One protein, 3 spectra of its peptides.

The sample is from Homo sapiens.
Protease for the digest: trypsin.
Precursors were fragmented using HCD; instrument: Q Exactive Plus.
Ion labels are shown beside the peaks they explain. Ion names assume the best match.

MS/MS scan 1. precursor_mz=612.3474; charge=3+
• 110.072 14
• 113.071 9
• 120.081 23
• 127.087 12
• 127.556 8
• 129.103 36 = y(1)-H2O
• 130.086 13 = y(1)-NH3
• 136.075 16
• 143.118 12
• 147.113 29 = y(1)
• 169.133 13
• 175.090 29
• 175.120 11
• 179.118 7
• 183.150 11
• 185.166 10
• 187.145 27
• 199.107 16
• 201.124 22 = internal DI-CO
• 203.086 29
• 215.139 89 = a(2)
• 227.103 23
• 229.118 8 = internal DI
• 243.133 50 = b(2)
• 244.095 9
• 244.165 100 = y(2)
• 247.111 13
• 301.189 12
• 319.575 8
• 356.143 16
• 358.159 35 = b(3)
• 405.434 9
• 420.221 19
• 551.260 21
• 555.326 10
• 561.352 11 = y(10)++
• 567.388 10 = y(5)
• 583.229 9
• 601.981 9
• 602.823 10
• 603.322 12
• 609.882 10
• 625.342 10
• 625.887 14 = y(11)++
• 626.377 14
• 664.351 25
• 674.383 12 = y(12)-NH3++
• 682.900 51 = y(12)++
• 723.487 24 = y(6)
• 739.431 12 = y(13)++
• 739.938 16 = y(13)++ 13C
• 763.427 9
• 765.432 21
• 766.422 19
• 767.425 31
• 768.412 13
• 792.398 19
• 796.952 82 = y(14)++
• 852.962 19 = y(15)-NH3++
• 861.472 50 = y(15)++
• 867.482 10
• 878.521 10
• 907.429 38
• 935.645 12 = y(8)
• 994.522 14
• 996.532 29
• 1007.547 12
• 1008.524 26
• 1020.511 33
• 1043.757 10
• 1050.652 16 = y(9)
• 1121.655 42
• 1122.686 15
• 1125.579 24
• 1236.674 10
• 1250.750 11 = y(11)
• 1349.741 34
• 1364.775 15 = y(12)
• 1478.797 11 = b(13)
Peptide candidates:
  IEDINEADLVRPLLPK: very strong

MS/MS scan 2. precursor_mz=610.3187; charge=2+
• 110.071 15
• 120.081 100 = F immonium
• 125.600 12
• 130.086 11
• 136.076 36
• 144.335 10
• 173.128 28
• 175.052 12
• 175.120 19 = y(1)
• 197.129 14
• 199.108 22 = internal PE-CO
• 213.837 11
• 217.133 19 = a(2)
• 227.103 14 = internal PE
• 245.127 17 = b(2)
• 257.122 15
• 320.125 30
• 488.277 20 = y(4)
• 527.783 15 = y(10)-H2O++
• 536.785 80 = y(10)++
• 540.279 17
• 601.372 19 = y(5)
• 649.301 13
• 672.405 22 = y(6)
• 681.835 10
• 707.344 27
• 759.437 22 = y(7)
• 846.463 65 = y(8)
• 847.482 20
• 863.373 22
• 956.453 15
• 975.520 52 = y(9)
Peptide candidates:
  FPESSAIEALR: very strong

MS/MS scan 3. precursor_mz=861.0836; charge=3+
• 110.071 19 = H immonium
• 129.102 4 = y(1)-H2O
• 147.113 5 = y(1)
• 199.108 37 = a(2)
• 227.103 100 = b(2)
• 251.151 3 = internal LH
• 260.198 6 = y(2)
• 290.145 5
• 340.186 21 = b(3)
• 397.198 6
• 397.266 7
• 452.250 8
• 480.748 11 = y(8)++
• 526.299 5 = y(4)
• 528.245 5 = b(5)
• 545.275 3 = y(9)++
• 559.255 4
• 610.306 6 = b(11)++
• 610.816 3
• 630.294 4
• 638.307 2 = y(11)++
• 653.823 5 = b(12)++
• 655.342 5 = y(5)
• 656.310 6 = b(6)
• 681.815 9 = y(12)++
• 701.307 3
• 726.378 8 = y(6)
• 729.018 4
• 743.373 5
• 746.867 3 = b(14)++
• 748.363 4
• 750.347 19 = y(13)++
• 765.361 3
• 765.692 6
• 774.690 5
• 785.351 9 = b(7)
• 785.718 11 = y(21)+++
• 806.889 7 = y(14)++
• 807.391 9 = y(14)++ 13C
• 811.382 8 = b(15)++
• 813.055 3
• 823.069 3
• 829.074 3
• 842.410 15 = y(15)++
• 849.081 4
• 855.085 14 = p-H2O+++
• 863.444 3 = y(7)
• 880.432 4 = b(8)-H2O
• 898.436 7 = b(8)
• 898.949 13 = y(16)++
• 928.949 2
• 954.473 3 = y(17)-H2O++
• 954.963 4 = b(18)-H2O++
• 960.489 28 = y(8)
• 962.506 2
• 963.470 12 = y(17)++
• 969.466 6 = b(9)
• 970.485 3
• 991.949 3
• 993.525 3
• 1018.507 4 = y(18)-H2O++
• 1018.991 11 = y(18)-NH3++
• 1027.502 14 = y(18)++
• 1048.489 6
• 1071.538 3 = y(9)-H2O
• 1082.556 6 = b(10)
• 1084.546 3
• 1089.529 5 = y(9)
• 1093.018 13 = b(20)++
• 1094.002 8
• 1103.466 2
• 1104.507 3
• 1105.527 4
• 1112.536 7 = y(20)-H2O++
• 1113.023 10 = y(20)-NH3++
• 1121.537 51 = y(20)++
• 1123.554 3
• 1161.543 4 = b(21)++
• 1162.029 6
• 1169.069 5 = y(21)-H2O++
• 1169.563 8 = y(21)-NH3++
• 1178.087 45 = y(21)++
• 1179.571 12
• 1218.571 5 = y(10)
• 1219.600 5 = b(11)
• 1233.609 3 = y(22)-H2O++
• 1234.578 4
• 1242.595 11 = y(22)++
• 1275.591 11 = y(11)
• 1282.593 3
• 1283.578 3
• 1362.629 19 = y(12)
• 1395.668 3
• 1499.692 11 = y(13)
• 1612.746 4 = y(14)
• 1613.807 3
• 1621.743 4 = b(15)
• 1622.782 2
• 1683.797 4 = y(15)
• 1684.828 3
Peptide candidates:
  PEIGMQEIALHSGEEPHAEEHLK: very strong

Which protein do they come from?
Protein SON (SON, P18583).